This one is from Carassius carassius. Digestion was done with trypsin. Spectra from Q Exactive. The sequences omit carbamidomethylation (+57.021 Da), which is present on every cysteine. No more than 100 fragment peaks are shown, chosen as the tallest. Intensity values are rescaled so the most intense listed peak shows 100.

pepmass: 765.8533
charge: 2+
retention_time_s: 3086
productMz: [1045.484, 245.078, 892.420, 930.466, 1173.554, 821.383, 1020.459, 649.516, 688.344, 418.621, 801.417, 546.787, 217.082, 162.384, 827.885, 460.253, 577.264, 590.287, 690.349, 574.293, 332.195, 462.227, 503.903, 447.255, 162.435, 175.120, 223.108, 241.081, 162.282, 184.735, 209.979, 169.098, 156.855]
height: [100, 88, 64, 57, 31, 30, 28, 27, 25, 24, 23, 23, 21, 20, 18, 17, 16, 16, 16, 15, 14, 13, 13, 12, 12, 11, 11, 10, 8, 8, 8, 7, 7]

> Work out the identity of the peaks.
217.082: a2+; 245.078: b2+; 332.195: y3+; 460.253: y4+; 574.293: y5+; 688.344: y6+; 801.417: y7+; 930.466: y8+; 1045.484: y9+; 1173.554: y10+

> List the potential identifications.
DELQDEINNQANK
P(correct): 0.99
Lower-ranked matches: none

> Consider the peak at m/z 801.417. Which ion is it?
The identity of the m/z 801.417 peak is y7+: the last 7 residues (INNQANK), charge 1+.

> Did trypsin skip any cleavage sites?
The peptide contains none.

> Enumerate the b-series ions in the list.
b2.

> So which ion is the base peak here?
The ion y9+ accounts for m/z 1045.484: the last 9 residues (DEINNQANK), charge 1+.